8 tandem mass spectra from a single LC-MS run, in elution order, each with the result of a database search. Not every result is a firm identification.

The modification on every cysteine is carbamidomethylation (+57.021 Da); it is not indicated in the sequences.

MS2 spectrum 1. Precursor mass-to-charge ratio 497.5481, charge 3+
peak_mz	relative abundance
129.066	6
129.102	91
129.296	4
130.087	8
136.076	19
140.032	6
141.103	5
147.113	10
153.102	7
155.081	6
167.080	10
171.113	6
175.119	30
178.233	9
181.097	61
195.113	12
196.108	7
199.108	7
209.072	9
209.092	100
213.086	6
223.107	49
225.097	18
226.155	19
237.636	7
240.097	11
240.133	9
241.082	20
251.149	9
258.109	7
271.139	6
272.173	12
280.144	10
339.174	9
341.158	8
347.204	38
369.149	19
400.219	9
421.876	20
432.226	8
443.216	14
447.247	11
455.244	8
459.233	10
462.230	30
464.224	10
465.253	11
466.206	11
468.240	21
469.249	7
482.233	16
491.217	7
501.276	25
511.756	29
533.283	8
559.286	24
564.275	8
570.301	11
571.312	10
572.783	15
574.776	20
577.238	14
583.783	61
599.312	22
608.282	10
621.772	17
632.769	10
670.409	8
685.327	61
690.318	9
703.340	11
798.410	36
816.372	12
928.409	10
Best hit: EPGSSHLGS[+79.9663]PDTAR (99%)
Error: +1.8 ppm; Intensity explained: 47%
Identified fragments: 175.119 is y1+ | 347.204 is y3+ | 462.230 is y4+ | 559.286 is y5+ | 280.144 is y5++ | 632.769 is y12++ | 223.107 is y4-NH3++ | 271.139 is y5-H2O++ | 685.327 is y7-H3PO4+ | 798.410 is y8-H3PO4+ | 468.240 is y9-H3PO4++ | 511.756 is y10-H3PO4++ | 583.783 is y12-H3PO4++ | 209.092 is b2-H2O+ | 577.238 is b6-H2O+ | 690.318 is b7-H2O+ | 199.108 is a2+ | 155.081 is int. PG | 171.113 is int. LG | 213.086 is int. PD | 225.097 is int. SH | 251.149 is int. HL | 369.149 is int. GSSH | 466.206 is int. PGSSH

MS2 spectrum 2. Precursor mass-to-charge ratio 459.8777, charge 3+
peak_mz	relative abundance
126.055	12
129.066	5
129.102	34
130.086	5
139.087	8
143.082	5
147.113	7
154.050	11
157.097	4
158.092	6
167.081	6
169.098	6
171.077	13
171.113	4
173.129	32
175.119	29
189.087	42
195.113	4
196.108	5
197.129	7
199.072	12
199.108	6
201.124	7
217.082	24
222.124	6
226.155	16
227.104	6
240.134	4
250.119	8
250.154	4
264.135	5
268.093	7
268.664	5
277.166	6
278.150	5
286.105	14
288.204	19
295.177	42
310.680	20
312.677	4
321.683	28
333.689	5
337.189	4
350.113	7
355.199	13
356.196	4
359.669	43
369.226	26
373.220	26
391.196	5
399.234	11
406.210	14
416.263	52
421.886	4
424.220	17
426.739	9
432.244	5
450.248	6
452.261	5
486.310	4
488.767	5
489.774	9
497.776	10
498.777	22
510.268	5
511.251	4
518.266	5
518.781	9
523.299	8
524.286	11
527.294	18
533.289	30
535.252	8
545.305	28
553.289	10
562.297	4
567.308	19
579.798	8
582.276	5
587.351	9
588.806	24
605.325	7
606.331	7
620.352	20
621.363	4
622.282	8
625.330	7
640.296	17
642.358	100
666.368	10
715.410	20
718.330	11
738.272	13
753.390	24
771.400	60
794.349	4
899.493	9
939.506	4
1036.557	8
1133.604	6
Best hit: SS[+79.9663]EAAHGATLPTR (60%); alternatively S[+79.9663]SEAAHGATLPTR (30%)
The doubt is over which residue is modified.
Identified fragments (top candidate): 175.119 is y1+ | 373.220 is y3+ | 587.351 is y5+ | 715.410 is y7+ | 426.739 is y8++ | 497.776 is y10++ | 562.297 is y11++ | 158.092 is y1-NH3+ | 356.196 is y3-NH3+ | 488.767 is y10-H2O++ | 553.289 is y11-H2O++ | 286.105 is b3-H3PO4+ | 794.349 is b9-H3PO4+

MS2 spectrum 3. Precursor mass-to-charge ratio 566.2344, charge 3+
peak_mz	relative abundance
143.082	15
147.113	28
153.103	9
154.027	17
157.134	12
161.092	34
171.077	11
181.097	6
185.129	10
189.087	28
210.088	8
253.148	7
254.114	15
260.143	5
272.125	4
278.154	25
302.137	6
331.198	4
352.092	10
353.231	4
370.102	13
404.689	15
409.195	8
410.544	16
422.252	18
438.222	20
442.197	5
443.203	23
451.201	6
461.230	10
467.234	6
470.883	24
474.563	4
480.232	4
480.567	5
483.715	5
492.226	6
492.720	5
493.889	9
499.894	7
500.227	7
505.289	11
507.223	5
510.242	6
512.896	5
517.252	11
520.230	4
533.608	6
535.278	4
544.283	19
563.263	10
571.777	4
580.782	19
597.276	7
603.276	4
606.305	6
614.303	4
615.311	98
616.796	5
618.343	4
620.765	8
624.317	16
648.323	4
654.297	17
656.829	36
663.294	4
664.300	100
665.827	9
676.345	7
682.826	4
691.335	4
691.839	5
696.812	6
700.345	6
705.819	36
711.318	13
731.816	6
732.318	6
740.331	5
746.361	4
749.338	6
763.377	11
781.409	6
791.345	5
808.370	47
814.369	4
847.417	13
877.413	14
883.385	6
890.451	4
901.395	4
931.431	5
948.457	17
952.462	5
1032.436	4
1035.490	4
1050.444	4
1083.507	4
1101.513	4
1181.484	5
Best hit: TST[+79.9663]PVRS[+79.9663]PGGSTMMK (98%)
Error: +3.0 ppm; Intensity explained: 47%
Identified fragments: 147.113 is y1+ | 278.154 is y2+ | 409.195 is y3+ | 510.242 is y4+ | 597.276 is y5+ | 654.297 is y6+ | 711.318 is y7+ | 808.370 is y8+ | 404.689 is y8++ | 664.300 is y12++ | 443.203 is y12+++ | 189.087 is b2+ | 370.102 is b3+ | 260.143 is y2-H2O+ | 517.252 is y10-H3PO4++ | 615.311 is y12-H3PO4++ | 705.819 is y13-H3PO4++ | 749.338 is y14-H3PO4++ | 171.077 is b2-H2O+ | 272.125 is b3-H3PO4+ | 352.092 is b3-H2O+ | 791.345 is b7-H3PO4+ | 161.092 is a2+ | 353.231 is int. PVR | 520.230 is int. PVRS[+79.9663]

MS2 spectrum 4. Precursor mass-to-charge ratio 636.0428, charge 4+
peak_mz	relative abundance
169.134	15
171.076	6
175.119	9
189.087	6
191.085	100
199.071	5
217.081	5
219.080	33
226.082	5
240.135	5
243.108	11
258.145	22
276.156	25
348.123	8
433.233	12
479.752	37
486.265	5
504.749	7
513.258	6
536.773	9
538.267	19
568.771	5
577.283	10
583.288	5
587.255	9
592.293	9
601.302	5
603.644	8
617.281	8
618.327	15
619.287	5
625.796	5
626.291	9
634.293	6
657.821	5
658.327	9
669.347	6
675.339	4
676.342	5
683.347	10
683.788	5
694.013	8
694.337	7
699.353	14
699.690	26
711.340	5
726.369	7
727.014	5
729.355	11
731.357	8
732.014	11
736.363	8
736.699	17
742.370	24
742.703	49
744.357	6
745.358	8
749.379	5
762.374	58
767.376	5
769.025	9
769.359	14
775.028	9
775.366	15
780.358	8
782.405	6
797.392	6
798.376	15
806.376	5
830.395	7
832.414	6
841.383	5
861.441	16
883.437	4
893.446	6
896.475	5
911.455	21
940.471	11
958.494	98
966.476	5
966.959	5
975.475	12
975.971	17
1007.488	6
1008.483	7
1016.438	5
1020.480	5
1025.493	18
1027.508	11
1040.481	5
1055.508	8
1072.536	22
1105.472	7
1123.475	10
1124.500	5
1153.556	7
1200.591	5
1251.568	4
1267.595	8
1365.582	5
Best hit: SMESLRQDS[+79.9663]LNQNPVSQRDEK (65%); alternatively SMES[+79.9663]LRQDSLNQNPVSQRDEK (35%)
The doubt is over which residue is modified.
Identified fragments (top candidate): 276.156 is y2+ | 675.339 is y5+ | 762.374 is y6+ | 861.441 is y7+ | 958.494 is y8+ | 479.752 is y8++ | 1072.536 is y9+ | 536.773 is y9++ | 1200.591 is y10+ | 657.821 is y11++ | 732.014 is y18+++ | 775.028 is y19+++ | 219.080 is b2+ | 348.123 is b3+ | 258.145 is y2-H2O+ | 744.357 is y6-H2O+ | 745.358 is y6-NH3+ | 1055.508 is y9-NH3+ | 592.293 is y10-NH3++ | 1016.438 is b9-H3PO4+ | 1124.500 is b19-H2O++ | 191.085 is a2+ | 189.087 is int. ES-CO | 199.071 is int. ES-H2O | 217.081 is int. ES | 243.108 is int. NQ | 486.265 is int. ESLR | 683.347 is int. PVSQRD | 775.366 is y19+++ isotope

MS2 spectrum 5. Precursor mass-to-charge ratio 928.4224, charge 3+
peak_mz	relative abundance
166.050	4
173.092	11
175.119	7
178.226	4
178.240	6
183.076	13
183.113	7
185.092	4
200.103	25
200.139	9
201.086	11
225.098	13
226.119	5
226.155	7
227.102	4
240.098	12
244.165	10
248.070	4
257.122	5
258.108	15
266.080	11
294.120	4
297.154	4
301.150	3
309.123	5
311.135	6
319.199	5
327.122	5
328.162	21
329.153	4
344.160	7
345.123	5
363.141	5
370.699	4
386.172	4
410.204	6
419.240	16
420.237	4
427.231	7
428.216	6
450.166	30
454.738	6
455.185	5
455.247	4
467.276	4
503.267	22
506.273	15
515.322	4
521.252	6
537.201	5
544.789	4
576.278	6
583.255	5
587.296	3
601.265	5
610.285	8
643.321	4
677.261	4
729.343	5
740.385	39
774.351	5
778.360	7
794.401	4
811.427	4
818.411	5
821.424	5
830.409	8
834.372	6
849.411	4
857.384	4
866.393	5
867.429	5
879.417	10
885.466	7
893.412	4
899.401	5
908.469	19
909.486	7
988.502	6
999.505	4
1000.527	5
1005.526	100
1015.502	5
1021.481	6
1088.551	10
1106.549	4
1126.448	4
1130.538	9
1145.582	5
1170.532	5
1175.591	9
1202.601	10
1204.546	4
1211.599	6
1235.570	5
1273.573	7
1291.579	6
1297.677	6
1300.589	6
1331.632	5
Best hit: AQQVAEQQSQQEQGGT[+79.9663]PPAPHSPFR (99%)
Error: -0.2 ppm; Intensity explained: 54%
Identified fragments: 175.119 is y1+ | 419.240 is y3+ | 506.273 is y4+ | 643.321 is y5+ | 740.385 is y6+ | 370.699 is y6++ | 811.427 is y7+ | 908.469 is y8+ | 454.738 is y8++ | 1005.526 is y9+ | 503.267 is y9++ | 1300.589 is y12+ | 200.103 is b2+ | 328.162 is b3+ | 427.231 is b4+ | 794.401 is y7-NH3+ | 988.502 is y9-NH3+ | 1088.551 is y10-H3PO4+ | 544.789 is y10-H3PO4++ | 1145.582 is y11-H3PO4+ | 1202.601 is y12-H3PO4+ | 834.372 is y15-H2O++ | 183.076 is b2-NH3+ | 311.135 is b3-NH3+ | 410.204 is b4-NH3+ | 610.285 is b6-NH3+ | 866.393 is b8-NH3+ | 173.092 is int. AE-CO | 185.092 is int. SP | 201.086 is int. AE | 225.098 is int. HS | 240.098 is int. EQ-H2O | 258.108 is int. EQ | 428.216 is int. QVAE | 587.296 is int. PPAPHS

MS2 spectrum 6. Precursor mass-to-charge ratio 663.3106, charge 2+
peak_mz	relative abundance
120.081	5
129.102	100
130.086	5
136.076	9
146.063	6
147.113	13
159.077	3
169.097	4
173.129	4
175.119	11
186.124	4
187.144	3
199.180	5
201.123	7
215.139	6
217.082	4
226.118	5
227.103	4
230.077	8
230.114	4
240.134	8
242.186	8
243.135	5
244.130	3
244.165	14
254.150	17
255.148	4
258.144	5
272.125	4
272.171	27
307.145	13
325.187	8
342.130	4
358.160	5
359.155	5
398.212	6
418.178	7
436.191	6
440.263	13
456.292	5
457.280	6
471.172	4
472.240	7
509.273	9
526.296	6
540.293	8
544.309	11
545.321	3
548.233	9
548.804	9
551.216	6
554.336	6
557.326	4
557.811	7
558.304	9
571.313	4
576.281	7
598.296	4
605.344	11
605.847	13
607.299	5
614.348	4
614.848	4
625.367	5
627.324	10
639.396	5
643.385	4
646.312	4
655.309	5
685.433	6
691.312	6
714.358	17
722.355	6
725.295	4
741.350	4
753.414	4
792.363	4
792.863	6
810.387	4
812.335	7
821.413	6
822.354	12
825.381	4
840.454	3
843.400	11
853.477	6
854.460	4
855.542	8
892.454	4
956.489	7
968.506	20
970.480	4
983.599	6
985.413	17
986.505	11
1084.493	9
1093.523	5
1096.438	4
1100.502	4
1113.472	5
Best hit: ASLLESSAAGS[+79.9663]PR (95%); alternatively ASLLESS[+79.9663]AAGSPR (5%)
The doubt is over which residue is modified.
Error: +3.2 ppm; Intensity explained: 19%
Identified fragments (top candidate): 175.119 is y1+ | 272.171 is y2+ | 725.295 is y7+ | 812.335 is y8+ | 159.077 is b2+ | 255.148 is y2-NH3+ | 398.212 is y4-H3PO4+ | 540.293 is y6-H3PO4+ | 627.324 is y7-H3PO4+ | 714.358 is y8-H3PO4+ | 843.400 is y9-H3PO4+ | 956.489 is y10-H3PO4+ | 254.150 is b3-H2O+ | 244.165 is a3+

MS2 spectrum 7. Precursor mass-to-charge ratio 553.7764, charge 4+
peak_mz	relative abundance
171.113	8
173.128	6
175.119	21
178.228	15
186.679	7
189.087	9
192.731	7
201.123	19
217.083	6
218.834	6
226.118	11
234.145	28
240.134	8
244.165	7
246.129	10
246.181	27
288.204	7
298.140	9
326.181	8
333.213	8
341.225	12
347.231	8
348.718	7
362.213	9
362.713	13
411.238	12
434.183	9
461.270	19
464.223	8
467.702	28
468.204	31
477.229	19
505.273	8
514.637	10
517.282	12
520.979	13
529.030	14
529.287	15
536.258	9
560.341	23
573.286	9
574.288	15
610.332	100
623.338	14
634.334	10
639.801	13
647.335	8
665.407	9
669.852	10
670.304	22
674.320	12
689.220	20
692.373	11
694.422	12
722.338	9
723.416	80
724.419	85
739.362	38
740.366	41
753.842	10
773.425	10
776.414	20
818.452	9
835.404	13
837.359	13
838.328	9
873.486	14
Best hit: KNS[+79.9663]VSINRPAMSASEVNISK (45%); alternatively KNSVS[+79.9663]INRPAMSASEVNISK (40%)
The doubt is over which residue is modified.
Identified fragments (top candidate): 234.145 is y2+ | 347.231 is y3+ | 461.270 is y4+ | 560.341 is y5+ | 776.414 is y7+ | 574.288 is b10++ | 639.801 is b11++ | 226.118 is b2-NH3+ | 411.238 is b4-H3PO4+ | 634.334 is b12-H3PO4++ | 674.320 is b12-H2O++ | 669.852 is b13-H3PO4++ | 753.842 is b14-NH3++ | 529.287 is precursor-H3PO4++++

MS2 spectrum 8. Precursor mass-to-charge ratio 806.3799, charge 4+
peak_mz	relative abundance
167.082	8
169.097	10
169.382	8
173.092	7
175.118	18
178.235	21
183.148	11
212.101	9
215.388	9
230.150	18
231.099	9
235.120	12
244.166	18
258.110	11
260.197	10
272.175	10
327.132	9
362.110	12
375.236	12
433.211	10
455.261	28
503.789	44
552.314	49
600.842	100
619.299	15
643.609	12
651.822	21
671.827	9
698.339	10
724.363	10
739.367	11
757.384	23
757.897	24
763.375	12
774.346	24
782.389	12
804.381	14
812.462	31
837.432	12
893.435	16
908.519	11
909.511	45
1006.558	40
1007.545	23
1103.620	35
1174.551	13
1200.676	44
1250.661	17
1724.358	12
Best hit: TKS[+79.9663]KGSLEITES[+79.9663]QSADAEPPPPPKPDLSR (15%); alternatively TKSKGS[+79.9663]LEITES[+79.9663]QSADAEPPPPPKPDLSR (15%); alternatively TKS[+79.9663]KGSLEIT[+79.9663]ESQSADAEPPPPPKPDLSR (15%); alternatively TKS[+79.9663]KGS[+79.9663]LEITESQSADAEPPPPPKPDLSR (10%)
The doubt is over which residue is modified.
Identified fragments (top candidate): 175.118 is y1+ | 375.236 is y3+ | 812.462 is y7+ | 909.511 is y8+ | 455.261 is y8++ | 1006.558 is y9+ | 503.789 is y9++ | 1103.620 is y10+ | 552.314 is y10++ | 1200.676 is y11+ | 600.842 is y11++ | 837.432 is y16++ | 230.150 is b2+ | 782.389 is b7+ | 231.099 is int. TE | 258.110 is int. ADA

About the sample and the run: Taxonomy: Mus musculus. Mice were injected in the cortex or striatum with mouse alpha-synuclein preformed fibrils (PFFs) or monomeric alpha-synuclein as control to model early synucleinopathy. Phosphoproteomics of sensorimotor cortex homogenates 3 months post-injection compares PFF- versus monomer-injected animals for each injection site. Recorded for this sample: strain: C57; material: sensorimotor cortex homogenate; treatment: alpha-synuclein preformed fibrils; time: 3 months post-injection; extract: phosphopeptide enrichment (PolyMAC). Digestion of the proteins employed trypsin. MS2 spectra: HCD, acquired on Orbitrap Fusion Lumos.